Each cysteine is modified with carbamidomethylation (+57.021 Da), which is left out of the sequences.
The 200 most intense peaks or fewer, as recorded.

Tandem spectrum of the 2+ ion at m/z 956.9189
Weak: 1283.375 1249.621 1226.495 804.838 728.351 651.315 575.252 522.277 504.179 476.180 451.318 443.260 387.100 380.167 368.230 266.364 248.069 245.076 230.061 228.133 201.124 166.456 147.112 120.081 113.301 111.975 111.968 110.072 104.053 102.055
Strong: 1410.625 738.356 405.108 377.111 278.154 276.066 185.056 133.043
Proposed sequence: CDEVCGGGLNISEMIMK
Estimated confidence: 0.99
Formula: C76H129N21O28S4
Monoisotopic mass: 1911.8199 Da
Share of listed intensity explained: 71%
Cleavages seen: 9 of 16
Precursor neutral mass: 1911.823 Da
Residues whose order the peaks leave open: C1-D2, G6-I11, M14-I15
Ions assigned: y1 (147.11), y2 (278.15), y4 (522.28), y5 (651.32), y6 (738.36), y12 (1249.62), b2 (276.07), b3 (405.11), b4 (504.18), b3-H2O (387.10), a1 (133.04), a2 (248.07), a3 (377.11), a4 (476.18), internal IS (201.12), internal LN (228.13), internal DE (245.08), immonium E (102.06), immonium M (104.05)

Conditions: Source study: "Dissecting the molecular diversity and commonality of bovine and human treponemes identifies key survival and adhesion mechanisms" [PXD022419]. The proteins underwent trypsin digestion. Acquisition was done on Q Exactive.